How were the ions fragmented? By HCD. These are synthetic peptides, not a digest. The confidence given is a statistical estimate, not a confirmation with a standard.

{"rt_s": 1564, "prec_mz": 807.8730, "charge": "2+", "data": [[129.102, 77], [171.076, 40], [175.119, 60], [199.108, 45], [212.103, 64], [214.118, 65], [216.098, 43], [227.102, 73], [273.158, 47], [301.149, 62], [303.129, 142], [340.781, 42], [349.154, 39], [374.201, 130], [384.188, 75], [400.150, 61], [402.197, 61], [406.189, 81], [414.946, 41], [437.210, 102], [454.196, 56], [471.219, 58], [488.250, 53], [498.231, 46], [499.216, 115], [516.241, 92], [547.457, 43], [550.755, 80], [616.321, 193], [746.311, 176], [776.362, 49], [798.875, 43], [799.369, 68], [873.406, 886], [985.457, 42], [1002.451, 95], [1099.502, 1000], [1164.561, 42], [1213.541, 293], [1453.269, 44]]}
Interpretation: TSGGVNPEPC(+57.02)PIC(+57.02)AR, almost certain, 99%
Elemental formula: C65H107N21O23S2
Calculated mass: 1613.7290 Da
Precursor error: +1.5 ppm
Cleavages seen: 9 of 14
Measured neutral mass: 1613.731 Da
Order taken from the database: T1-G4, P11-I12, C13-A14
Peak labels: 171.076 [b2-H2O] | 175.119 [y1] | 199.108 [internal PE-CO] | 212.103 [internal NP] | 214.118 [internal VN] | 227.102 [internal PE] | 301.149 [internal SGGV] | 303.129 [b4] | 374.201 [a5] | 384.188 [b5-H2O] | 402.197 [b5] | 406.189 [y3] | 437.210 [y7^2+] | 498.231 [b6-H2O] | 499.216 [b6-NH3] | 516.241 [b6] | 616.321 [y5] | 776.362 [y6] | 798.875 [precursor-H2O^2+] | 873.406 [y7] | 1002.451 [y8] | 1099.502 [y9] | 1213.541 [y10]